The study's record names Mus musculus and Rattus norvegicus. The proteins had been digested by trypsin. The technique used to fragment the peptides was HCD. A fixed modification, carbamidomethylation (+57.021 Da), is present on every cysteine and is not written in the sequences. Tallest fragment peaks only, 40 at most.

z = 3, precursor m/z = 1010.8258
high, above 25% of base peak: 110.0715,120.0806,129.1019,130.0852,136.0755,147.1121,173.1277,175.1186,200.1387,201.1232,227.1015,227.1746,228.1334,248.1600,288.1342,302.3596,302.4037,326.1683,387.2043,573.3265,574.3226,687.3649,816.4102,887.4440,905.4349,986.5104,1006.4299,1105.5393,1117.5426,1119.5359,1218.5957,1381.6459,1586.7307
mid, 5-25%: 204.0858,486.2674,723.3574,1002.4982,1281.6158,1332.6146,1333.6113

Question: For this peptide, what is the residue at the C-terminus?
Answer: Lysine, symbol K.

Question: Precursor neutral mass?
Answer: Using (m/z − 1.00728) × 3, the mass is 3029.456 Da.

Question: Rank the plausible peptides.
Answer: ILCVCSGTDLVNIGFTYMVAENPEVTK
Certainty: very high, 99%

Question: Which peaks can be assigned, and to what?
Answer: 887.4440: y8, 136.0755: immonium Y, 120.0806: immonium F, 573.3265: y5, 1117.5426: y10, 816.4102: y7, 201.1232: internal VT, 248.1600: y2, 986.5104: y9, 687.3649: y6, 387.2043: b3, 1218.5957: b11, 1006.4299: b9, 228.1334: internal NI, 147.1121: y1, 129.1019: y1-H2O, 574.3226: y5 iso1, 173.1277: internal VT-CO, 200.1387: internal NI-CO, 227.1746: b2, 227.1015: internal PE, 326.1683: internal PEV, 1381.6459: y12, 130.0852: y1-NH3, 486.2674: b4, 1333.6113: b12 iso1, 1332.6146: b12

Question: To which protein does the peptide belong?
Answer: 1-phosphatidylinositol 4,5-bisphosphate phosphodiesterase (Plcb4, Q91UZ1, Mus musculus), residues 97 to 123.

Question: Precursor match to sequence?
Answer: The calculated value is m/z 1010.8255, and the resulting error is +0.2 ppm.